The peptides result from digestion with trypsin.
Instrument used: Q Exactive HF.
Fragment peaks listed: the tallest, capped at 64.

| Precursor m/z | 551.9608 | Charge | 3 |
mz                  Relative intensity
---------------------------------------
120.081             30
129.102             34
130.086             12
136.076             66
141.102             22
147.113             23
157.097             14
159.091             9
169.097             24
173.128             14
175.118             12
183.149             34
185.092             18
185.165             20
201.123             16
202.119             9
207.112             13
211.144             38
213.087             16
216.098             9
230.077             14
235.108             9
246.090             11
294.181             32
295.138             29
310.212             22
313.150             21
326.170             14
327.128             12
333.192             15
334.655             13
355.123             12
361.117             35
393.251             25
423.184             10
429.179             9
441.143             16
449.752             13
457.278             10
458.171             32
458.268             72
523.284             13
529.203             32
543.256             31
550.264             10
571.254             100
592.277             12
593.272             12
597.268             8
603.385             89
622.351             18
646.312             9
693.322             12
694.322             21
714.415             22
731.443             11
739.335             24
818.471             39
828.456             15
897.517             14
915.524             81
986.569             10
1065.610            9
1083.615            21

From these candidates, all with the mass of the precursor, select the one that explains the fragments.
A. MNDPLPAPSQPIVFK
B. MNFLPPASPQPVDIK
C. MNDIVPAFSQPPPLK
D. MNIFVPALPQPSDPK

A; MNDPLPAPSQPIVFK. Matched b and y fragment ions: 15 for A, 2 for B, 3 for C and 2 for D.

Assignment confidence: 0.99
Fragment matches: b5 (571.25), y5 (603.39), y8 (915.52), y8++ (458.27), y7 (818.47), PL internal (211.14), b3 (361.12), PL-CO internal (183.15), y1-H2O (129.10), y2 (294.18), b4 (458.17), a5 (543.26), F immonium (120.08), PSQ-H2O internal (295.14), y3 (393.25), b7 (739.34), PA internal (169.10), y1 (147.11), PIV internal (310.21), y6-NH3 (714.42), PA-CO internal (141.10), PSQ internal (313.15), y10 (1083.62), PSQPIV internal (622.35), PS internal (185.09), DP internal (213.09), b4-NH3 (441.14), y8-H2O (897.52), ND internal (230.08), PS-CO internal (157.10), DPL internal (326.17), y8-NH3++ (449.75), PSQPI internal (523.28), y1-NH3 (130.09), NDP internal (327.13), b2 (246.09), y6 (731.44), y9 (986.57), PIVF internal (457.28), SQ internal (216.10), y10-H2O (1065.61)